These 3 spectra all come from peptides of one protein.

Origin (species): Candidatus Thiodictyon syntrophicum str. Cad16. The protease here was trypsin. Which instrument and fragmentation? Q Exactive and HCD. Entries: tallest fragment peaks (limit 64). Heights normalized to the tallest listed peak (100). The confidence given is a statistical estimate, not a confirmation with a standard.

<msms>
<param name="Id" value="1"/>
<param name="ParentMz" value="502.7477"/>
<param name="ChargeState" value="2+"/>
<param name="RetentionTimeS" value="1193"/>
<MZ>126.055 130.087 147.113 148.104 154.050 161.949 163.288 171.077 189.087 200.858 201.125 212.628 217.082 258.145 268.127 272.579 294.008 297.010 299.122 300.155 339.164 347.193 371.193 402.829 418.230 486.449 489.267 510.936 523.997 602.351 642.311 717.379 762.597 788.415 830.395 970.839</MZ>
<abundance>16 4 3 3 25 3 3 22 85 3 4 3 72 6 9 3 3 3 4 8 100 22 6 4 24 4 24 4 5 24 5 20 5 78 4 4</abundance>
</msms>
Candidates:
* SEADLAAAEK: 0.99
Labelled peaks: 130.087 -> y1-NH3; 147.113 -> y1; 189.087 -> a2; 217.082 -> b2; 258.145 -> y2-H2O; 300.155 -> ADL internal; 347.193 -> y3; 371.193 -> ADLA internal; 418.230 -> y4; 489.267 -> y5; 602.351 -> y6; 717.379 -> y7; 788.415 -> y8

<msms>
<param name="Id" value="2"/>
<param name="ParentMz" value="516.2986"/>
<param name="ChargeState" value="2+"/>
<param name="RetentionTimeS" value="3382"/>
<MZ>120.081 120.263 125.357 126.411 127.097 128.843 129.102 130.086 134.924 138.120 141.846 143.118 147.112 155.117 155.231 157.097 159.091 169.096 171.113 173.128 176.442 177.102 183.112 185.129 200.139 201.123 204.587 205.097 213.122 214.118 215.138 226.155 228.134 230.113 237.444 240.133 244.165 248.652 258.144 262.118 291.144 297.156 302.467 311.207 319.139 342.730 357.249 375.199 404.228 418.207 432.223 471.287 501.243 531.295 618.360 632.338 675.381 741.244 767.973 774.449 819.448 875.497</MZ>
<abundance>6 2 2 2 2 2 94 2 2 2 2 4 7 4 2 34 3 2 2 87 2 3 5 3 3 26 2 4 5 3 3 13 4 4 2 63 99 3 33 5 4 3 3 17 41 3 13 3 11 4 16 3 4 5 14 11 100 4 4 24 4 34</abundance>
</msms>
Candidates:
* GVTVGFNIPK: 0.99
Labelled peaks: 120.081 -> Imm-F; 129.102 -> a2; 130.086 -> y1-NH3; 147.112 -> y1; 157.097 -> b2; 173.128 -> VT-CO internal; 177.102 -> GF-CO internal; 183.112 -> VT-H2O internal; 200.139 -> NI-CO internal; 201.123 -> VT internal; 205.097 -> GF internal; 226.155 -> y2-H2O; 228.134 -> NI internal; 240.133 -> b3-H2O; 244.165 -> y2; 258.144 -> b3; 262.118 -> FN internal; 319.139 -> GFN internal; 357.249 -> y3; 375.199 -> FNI internal; 418.207 -> VGFN internal; 432.223 -> GFNI internal; 471.287 -> y4; 618.360 -> y5; 675.381 -> y6; 774.449 -> y7; 875.497 -> y8

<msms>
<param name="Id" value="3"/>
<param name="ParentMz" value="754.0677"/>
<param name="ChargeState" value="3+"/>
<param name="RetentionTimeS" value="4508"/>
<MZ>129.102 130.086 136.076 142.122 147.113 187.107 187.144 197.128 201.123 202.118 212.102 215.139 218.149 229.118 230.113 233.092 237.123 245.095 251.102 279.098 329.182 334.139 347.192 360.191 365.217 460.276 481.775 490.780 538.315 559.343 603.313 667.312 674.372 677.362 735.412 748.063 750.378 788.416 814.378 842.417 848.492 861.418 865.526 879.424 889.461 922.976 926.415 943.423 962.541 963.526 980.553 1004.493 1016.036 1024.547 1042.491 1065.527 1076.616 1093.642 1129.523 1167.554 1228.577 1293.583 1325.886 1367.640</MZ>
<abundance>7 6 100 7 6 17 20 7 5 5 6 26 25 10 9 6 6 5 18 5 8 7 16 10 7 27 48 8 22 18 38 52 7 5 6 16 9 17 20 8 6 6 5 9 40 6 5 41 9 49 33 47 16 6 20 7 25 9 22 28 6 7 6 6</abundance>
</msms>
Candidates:
* QTGIRPVLDLYDTNDVLEAK: 0.99
Labelled peaks: 129.102 -> y1-H2O; 130.086 -> y1-NH3; 136.076 -> Imm-Y; 147.113 -> y1; 197.128 -> PV internal; 201.123 -> y2-NH3; 202.118 -> a2; 212.102 -> b2-H2O; 218.149 -> y2; 229.118 -> LD internal; 230.113 -> b2; 251.102 -> YD-CO internal; 279.098 -> YD internal; 329.182 -> y3-H2O; 347.192 -> y3; 460.276 -> y4; 481.775 -> b9-H2O²⁺; 490.780 -> b9²⁺; 538.315 -> b5-H2O; 559.343 -> y5; 674.372 -> y6; 677.362 -> b12-H2O²⁺; 735.412 -> b7-NH3; 748.063 -> p-H2O³⁺; 788.416 -> y7; 842.417 -> b15-H2O²⁺; 848.492 -> b8-NH3; 865.526 -> b8; 889.461 -> y8; 962.541 -> b9-H2O; 963.526 -> b9-NH3; 980.553 -> b9; 1004.493 -> y9; 1016.036 -> y18²⁺; 1076.616 -> b10-NH3; 1093.642 -> b10; 1167.554 -> y10
Further peaks fit a co-eluting peptide: LTYSVEFPM[+15.9949]FEK, charge 2, m/z 753.86; its peaks: 215.139 -> b2; 667.312 -> y5; 814.378 -> y6; 943.423 -> y7; 1042.491 -> y8; 1129.523 -> y9

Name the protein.
Putrescine-binding periplasmic protein (THSYN_07855, A0A2K8UGL1).

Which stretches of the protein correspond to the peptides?
QTGIRPVLDLYDTNDVLEAK (34-53), SEADLAAAEK (185-194), GVTVGFNIPK (243-252).

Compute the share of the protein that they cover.
Sequence coverage: 40/352 residues, 11%.